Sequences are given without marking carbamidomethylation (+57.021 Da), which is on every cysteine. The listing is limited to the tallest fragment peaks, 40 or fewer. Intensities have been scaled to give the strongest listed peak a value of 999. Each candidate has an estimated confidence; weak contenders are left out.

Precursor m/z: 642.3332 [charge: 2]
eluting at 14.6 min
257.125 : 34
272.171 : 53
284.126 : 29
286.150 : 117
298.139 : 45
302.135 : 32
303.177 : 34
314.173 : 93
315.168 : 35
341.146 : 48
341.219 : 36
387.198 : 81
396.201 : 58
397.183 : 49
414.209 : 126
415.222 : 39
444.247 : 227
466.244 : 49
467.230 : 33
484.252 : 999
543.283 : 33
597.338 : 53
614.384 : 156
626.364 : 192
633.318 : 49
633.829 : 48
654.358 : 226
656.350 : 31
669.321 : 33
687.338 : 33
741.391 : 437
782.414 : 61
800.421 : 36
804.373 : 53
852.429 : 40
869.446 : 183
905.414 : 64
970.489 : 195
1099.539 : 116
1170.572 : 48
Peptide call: LAETQSGLPPDR
Assignment confidence: 99%
PTMs: none; Molecular formula: C54H90N16O20; Theoretical neutral mass: 1282.6517 Da; Precursor mass error: +0.1 ppm; Share of listed intensity explained: 68%; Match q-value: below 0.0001; Taxon: Myxococcus xanthus; Observed mass: 1282.652 Da; Stretches of unproven order: P10-R12
Matched peaks:
257.125 : 34 <none>
272.171 : 53 <none>
284.126 : 29 <AET-H2O internal>
286.150 : 117 <none>
298.139 : 45 <none>
302.135 : 32 <AET internal>
303.177 : 34 <none>
314.173 : 93 <b(3)>
315.168 : 35 <none>
341.146 : 48 <none>
341.219 : 36 <none>
387.198 : 81 <y(3)>
396.201 : 58 <none>
397.183 : 49 <none>
414.209 : 126 <none>
415.222 : 39 <b(4)>
444.247 : 227 <none>
466.244 : 49 <y(4)-H2O>
467.230 : 33 <y(4)-NH3>
484.252 : 999 <y(4)>
543.283 : 33 <b(5)>
597.338 : 53 <y(5)>
614.384 : 156 <none>
626.364 : 192 <none>
633.318 : 49 <prec-H2O^2>
633.829 : 48 <prec-NH3^2>
654.358 : 226 <y(6)>
656.350 : 31 <none>
669.321 : 33 <b(7)-H2O>
687.338 : 33 <b(7)>
741.391 : 437 <y(7)>
782.414 : 61 <b(8)-H2O>
800.421 : 36 <b(8)>
804.373 : 53 <none>
852.429 : 40 <y(8)-NH3>
869.446 : 183 <y(8)>
905.414 : 64 <none>
970.489 : 195 <y(9)>
1099.539 : 116 <y(10)>
1170.572 : 48 <y(11)>

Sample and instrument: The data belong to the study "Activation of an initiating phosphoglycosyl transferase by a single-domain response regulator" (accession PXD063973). The specimen is from Myxococcus xanthus DK 1622. Sample conditions: strain: DK1622 background; material: cells. Enzyme used for proteolysis: trypsin. The peptide ions were fragmented by HCD; the mass spectrometer was Orbitrap Exploris 480.